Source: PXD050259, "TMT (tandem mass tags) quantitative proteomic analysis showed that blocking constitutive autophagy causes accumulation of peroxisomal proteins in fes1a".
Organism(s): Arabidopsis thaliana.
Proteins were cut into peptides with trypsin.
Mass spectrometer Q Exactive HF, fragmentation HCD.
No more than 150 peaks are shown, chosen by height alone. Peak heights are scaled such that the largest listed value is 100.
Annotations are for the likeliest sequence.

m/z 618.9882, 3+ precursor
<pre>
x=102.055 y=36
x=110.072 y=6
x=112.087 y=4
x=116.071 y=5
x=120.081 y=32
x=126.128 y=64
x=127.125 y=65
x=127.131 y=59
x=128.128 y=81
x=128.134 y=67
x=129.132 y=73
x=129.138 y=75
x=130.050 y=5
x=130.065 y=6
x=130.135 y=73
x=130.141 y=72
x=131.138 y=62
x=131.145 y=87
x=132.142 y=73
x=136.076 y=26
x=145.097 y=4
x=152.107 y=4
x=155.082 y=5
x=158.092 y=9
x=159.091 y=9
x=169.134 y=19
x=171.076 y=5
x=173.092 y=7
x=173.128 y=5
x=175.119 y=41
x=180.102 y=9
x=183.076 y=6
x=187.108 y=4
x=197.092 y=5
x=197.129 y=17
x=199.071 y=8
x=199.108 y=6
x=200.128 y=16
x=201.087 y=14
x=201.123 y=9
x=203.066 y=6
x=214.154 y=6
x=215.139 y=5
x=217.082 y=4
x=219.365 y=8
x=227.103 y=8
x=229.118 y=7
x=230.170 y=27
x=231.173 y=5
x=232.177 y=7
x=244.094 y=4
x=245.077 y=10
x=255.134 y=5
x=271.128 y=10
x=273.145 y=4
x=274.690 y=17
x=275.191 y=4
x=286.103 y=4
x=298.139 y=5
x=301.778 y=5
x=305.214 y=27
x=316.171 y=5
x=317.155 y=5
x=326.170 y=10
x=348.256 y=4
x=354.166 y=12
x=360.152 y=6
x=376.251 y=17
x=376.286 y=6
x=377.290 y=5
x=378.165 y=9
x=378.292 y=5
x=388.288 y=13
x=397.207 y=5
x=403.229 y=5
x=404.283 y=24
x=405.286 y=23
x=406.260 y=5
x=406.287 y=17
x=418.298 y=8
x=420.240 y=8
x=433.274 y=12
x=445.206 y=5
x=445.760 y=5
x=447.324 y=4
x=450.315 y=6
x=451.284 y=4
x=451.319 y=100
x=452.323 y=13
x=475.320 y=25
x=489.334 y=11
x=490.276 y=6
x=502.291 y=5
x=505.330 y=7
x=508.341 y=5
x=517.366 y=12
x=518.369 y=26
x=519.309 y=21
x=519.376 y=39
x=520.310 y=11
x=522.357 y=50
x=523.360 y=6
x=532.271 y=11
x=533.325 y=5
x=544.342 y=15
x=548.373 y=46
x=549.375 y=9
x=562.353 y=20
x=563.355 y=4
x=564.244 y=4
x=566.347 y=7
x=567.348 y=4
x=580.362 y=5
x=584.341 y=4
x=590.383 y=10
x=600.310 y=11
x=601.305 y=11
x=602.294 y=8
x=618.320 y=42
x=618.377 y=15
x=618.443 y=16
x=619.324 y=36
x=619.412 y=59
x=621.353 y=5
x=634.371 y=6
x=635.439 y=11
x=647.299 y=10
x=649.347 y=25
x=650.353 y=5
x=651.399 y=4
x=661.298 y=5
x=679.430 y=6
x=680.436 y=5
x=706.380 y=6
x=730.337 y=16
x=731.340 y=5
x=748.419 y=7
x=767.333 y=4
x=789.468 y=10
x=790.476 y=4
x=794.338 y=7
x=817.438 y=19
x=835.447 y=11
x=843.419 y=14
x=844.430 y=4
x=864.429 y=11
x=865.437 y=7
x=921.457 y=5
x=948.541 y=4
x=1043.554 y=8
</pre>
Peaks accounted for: 131.15 = tag reporter; 128.13 = tag reporter; 129.14 = tag reporter; 132.14 = tag reporter; 129.13 = tag reporter; 130.14 = tag reporter; 130.14 = tag reporter; 128.13 = tag reporter; 127.13 = tag reporter; 126.13 = tag reporter; 131.14 = tag reporter; 127.13 = tag reporter; 175.12 = y1; 102.06 = Imm-E; 305.21 = whole tag; 649.35 = b3; 817.44 = b5-H2O; 730.34 = y6-CH4SO; 843.42 = y7-CH4SO; 433.27 = b1; 835.45 = b5; 532.27 = y4; 647.30 = y5; 158.09 = y1-NH3; 748.42 = b4; 794.34 = y6; 445.21 = y7-H2O++; 650.35 = b3 isotope; 502.29 = b2-H2O; 621.35 = a3; 731.34 = y6-CH4SO isotope; 403.23 = y3; 112.09 = Imm-R-NH3; 948.54 = b6
What it could be:
1. [TMTpro]-QSEVSLLM[Oxidation]DEVER | 90%
Modifications: a TMTpro tag on the N-terminus and oxidation on M8
Formula: C71[13C]7H132N18[15N]2O29S
Theoretical neutral mass: 1853.9365 Da
Mass error: +3.4 ppm
Cleavages seen: 10 of 12
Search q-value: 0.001
Residues whose order the peaks leave open: S2-E3, V11-E12